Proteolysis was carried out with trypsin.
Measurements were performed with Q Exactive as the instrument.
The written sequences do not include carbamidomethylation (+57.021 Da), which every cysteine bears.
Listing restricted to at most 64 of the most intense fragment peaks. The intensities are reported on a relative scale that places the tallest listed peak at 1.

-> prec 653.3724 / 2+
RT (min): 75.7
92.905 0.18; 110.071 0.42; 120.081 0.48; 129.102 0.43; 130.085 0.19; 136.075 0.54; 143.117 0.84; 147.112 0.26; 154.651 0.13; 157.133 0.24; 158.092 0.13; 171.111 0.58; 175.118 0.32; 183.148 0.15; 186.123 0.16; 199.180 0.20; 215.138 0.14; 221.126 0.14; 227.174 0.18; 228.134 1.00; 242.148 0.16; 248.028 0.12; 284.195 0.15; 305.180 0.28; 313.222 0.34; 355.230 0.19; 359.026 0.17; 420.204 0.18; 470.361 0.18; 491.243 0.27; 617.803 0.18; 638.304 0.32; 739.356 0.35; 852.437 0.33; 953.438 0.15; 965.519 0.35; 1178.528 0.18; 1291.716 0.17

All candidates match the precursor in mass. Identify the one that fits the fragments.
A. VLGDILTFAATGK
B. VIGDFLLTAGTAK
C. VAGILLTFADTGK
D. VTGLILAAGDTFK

Answer: C
The number of matched b and y ions is 2 for A, 1 for B, 10 for C and 2 for D.

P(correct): 99%
Marked peaks: 120.081 (immonium F), 129.102 (y1-H2O), 130.085 (y1-NH3), 143.117 (a2), 147.112 (y1), 171.111 (b2), 186.123 (y2-H2O), 199.180 (int IL-CO), 215.138 (int LT), 227.174 (int IL), 228.134 (b3), 242.148 (int AGI), 284.195 (int GIL), 305.180 (y3), 355.230 (int AGIL), 420.204 (y4), 491.243 (y5), 638.304 (y6), 739.356 (y7), 852.437 (y8), 965.519 (y9)